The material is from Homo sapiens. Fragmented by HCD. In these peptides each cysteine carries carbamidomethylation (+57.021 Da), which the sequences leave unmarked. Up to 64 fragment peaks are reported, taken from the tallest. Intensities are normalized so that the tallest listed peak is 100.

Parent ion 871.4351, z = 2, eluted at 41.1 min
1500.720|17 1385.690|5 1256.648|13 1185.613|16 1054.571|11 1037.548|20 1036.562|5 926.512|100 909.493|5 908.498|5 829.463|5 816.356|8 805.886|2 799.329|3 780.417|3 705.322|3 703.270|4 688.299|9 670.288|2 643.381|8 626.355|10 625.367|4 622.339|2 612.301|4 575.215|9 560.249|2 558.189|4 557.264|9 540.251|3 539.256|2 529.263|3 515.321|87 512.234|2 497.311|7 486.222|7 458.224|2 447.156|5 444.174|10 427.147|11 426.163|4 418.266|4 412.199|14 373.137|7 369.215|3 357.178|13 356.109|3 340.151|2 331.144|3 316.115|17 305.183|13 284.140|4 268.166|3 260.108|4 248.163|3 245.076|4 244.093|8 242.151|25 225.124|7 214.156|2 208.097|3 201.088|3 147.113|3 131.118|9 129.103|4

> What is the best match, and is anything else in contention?
IQDEAMQPWQPLGTK
Assignment confidence: confident

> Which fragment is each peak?
  129.10 y_1-H2O
  147.11 y_1
  201.09 int. EA
  214.16 a_2
  225.12 b_2-NH3
  242.15 b_2
  244.09 int. QD
  245.08 int. DE
  248.16 y_2
  260.11 int. MQ
  268.17 int. PLG
  284.14 int. PW
  305.18 y_3
  316.12 int. DEA
  331.14 int. AMQ
  340.15 b_3-NH3
  357.18 b_3
  369.22 int. PLGT
  373.14 int. QDE
  412.20 int. QPW
  418.27 y_4
  444.17 int. QDEA
  447.16 int. DEAM
  458.22 a_4
  486.22 b_4
  497.31 y_5-H2O
  515.32 y_5
  529.26 a_5
  557.26 b_5
  622.34 int. PWQPL
  625.37 y_6-H2O
  626.36 y_6-NH3
  643.38 y_6
  670.29 b_6-H2O
  688.30 b_6
  799.33 b_7-NH3
  805.89 y_14-H2O++
  816.36 b_7
  829.46 y_7
  908.50 y_8-H2O
  909.49 y_8-NH3
  926.51 y_8
  1036.56 y_9-H2O
  1037.55 y_9-NH3
  1054.57 y_9
  1185.61 y_10
  1256.65 y_11
  1385.69 y_12
  1500.72 y_13

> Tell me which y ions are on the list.
y1, y2, y3, y4, y5, y6, y7, y8, y9, y10, y11, y12 and y13.

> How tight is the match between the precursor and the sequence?
The error is +2.9 ppm, given a calculated m/z of 871.4325.

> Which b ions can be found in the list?
b2, b3, b4, b5, b6 and b7.